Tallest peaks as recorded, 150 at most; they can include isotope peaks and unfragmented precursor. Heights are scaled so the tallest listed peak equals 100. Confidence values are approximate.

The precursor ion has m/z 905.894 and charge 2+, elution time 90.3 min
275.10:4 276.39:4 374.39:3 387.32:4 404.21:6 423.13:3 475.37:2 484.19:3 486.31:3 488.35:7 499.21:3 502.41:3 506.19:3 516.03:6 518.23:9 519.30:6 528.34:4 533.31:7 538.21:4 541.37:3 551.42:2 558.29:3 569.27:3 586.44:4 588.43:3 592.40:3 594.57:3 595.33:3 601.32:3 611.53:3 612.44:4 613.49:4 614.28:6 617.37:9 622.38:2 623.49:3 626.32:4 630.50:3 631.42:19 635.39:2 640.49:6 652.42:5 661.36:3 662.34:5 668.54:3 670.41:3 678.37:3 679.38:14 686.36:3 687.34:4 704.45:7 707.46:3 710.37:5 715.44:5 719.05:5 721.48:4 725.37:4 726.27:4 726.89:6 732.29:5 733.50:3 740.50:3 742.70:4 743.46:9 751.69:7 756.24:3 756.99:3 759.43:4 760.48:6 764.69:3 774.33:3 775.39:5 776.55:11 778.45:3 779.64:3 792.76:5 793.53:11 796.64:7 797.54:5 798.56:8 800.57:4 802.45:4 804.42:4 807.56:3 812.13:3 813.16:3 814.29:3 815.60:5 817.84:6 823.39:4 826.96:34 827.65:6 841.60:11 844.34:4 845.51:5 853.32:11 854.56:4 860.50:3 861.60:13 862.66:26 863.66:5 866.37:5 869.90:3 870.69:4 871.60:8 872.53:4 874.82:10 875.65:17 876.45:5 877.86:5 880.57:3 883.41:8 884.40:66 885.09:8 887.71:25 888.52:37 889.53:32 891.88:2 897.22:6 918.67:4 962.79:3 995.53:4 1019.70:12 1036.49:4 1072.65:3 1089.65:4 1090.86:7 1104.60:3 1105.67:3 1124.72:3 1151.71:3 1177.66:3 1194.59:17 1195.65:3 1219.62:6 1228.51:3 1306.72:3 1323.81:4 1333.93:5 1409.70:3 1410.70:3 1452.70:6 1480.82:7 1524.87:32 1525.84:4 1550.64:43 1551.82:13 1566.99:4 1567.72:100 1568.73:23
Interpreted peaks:
| m/z | ion |
|---|---|
| 1567.72 | b12 |
| 1550.64 | b12-NH3 |
| 826.96 | y13^2 |
| 1568.73 | b12+i |
| 631.42 | y10-H2O^2 |
| 1194.59 | b9 |
| 1551.82 | b12-NH3+i |
| 617.37 | y5 |
| 488.35 | y4 |
| 1452.70 | b11 |
| 845.51 | y7 |
| 732.29 | y6 |
| 1195.65 | b9+i |
Proposed sequence: (+43.01)-DIMEYRDLDEEDPK
Match probability: 65%
Not ruled out: none
Measured neutral mass: 1809.773 Da

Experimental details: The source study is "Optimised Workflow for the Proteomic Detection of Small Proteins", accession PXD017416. Organism(s): Bacillus subtilis subsp. subtilis str. 168. The sample: strain: 168 trp+; material: cells; extract: Lys-C digest; method: LTQ Orbitrap Elite, CID. Fragmentation = CID. Fragments were measured at unit resolution, so match them within 0.5 m/z.